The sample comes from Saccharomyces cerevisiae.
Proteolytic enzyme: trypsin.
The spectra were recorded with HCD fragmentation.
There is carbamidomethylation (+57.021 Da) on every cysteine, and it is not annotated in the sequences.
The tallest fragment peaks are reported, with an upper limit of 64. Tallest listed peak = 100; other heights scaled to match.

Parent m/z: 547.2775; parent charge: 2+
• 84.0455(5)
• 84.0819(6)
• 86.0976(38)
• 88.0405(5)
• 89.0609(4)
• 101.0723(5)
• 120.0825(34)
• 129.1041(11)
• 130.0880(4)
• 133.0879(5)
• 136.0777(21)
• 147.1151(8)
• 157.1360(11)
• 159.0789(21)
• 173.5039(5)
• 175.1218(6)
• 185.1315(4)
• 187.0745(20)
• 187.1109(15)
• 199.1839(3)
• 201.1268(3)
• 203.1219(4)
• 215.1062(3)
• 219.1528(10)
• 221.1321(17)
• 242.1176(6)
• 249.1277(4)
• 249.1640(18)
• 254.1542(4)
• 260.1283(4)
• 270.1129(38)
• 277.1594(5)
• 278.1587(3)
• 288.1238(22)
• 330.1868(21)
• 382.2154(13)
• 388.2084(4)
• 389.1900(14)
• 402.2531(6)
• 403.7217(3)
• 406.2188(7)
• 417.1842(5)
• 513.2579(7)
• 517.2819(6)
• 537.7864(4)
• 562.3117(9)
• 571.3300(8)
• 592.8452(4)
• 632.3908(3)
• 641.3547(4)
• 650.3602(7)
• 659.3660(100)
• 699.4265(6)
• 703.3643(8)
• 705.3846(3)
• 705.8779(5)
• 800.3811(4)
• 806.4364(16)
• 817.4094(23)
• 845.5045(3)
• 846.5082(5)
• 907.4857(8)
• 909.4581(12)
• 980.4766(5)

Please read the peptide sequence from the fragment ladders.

With a charge of 2+, the precursor at m/z 547.2775 amounts to 1092.540 Da as a neutral molecule.

y ladder as read from the C-terminus, with water plus a proton (19.018) as the base:
y1 175.1218: +156.1040 = R
y3 402.2531: +227.1313 = a gap consistent with A + R, or L/I + N, or Q + V
y4 517.2819: +115.0288 = D
y5 703.3643: +186.0824 = W
y6 817.4094: +114.0451 = N
y7 980.4766: +163.0672 = Y
Intact peptide (MH+) less the final y ion: 113.07 = L/I

The steps fix LYNWD[gap 227.1313]R, where a mass stands for residues that they leave open. Each L may be isoleucine.

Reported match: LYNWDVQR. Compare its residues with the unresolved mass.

227.1313 = VQ (calculated 227.127)
The whole peptide comes to 1092.535 Da, against 1092.540 measured.

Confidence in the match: very strong
What each peak is: 175.1218 y1 | 402.2531 y3 | 517.2819 y4 | 703.3643 y5 | 817.4094 y6 | 980.4766 y7 | 277.1594 b2 | 800.3811 y6-NH3 | 249.1640 a2 | 84.0455 imm. Q-NH3 | 86.0976 imm. L/I | 88.0405 imm. D | 101.0723 imm. Q | 136.0777 imm. Y